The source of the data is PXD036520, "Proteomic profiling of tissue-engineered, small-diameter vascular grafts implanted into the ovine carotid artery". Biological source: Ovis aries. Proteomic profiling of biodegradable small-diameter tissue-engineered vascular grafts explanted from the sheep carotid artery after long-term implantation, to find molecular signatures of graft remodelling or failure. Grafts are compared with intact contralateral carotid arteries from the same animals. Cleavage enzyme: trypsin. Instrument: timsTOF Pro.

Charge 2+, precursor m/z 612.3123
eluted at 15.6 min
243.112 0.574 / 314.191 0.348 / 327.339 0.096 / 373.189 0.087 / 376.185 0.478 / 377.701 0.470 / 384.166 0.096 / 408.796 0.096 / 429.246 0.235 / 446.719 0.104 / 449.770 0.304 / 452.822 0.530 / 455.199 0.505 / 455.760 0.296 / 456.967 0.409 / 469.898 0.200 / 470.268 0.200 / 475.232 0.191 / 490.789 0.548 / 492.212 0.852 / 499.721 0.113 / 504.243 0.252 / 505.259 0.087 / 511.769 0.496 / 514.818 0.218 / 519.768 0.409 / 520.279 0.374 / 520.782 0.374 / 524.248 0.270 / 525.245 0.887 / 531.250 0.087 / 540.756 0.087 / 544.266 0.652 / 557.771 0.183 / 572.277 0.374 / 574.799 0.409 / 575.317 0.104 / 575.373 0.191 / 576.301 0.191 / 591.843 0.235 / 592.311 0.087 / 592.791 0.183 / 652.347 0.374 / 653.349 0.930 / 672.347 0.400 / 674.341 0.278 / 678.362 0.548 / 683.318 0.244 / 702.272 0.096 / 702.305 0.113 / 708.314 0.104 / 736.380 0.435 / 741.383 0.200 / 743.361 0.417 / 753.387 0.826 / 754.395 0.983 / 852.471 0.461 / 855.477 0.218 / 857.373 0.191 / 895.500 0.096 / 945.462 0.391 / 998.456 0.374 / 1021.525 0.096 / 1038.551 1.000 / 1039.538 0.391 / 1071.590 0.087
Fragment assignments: y8^2 at 519.77, y4 at 524.25, b5 at 572.28, y9-H2O^2 at 574.80, y5 at 652.35, y6 at 753.39, y7 at 852.47, b8-NH3 at 945.46, y8-NH3 at 1021.53, y8 at 1038.55
Assignment: GQWVTKFDSR 0.99
PTMs: none; Calculated monoisotopic mass: 1222.6095 Da; Precursor mass error: +0.5 ppm; Intensity explained: 21%; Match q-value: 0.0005; Measured neutral mass: 1222.610 Da; Order not shown by the fragments: G1-Q2, F7-R10